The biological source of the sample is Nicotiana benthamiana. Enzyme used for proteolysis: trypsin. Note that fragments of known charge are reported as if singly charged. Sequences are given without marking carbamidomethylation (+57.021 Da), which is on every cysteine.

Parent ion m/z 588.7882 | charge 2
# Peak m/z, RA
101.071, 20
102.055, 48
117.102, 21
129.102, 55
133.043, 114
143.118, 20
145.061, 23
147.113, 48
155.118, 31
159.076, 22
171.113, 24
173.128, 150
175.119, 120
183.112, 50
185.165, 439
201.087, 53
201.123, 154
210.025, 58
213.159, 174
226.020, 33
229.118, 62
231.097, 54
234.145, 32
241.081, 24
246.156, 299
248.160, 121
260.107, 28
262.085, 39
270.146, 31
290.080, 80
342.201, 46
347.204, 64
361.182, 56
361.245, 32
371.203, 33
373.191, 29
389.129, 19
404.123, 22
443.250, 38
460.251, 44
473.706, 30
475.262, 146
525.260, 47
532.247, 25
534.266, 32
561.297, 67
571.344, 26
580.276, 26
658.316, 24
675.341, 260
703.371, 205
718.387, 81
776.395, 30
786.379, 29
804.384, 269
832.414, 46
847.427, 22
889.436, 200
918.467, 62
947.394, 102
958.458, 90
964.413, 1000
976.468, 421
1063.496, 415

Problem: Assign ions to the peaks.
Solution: 175.119 y1, 246.156 y2, 361.182 y3, 460.251 y4, 561.297 y5, 675.341 y6, 804.384 y7, 964.413 y8, 532.247 y9(2+), 213.159 b2, 373.191 b3, 658.316 y6-17, 786.379 y7-18, 947.394 y8-17, 473.706 y8-18(2+), 185.165 a2, 580.276 precursor-17(2+), 173.128 internal TV-28, 183.112 internal TV-18, 201.123 internal TV, 260.107 internal VC, 262.085 internal CE-28, 290.080 internal CE, 404.123 internal CEN, 102.055 imm(E), 133.043 imm(C(cam))

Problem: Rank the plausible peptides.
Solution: IVCENTVDAR
Confidence: 99%

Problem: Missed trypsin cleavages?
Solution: No, none.

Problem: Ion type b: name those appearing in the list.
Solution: b2 and b3.

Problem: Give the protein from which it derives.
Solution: V-type proton ATPase subunit E-like (LOC104228646, A0A1U7WHK4, Nicotiana sylvestris), residues 198 to 207.

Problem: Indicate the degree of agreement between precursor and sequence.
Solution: The theoretical value, m/z 588.7875, yields a relative error of +1.2 ppm.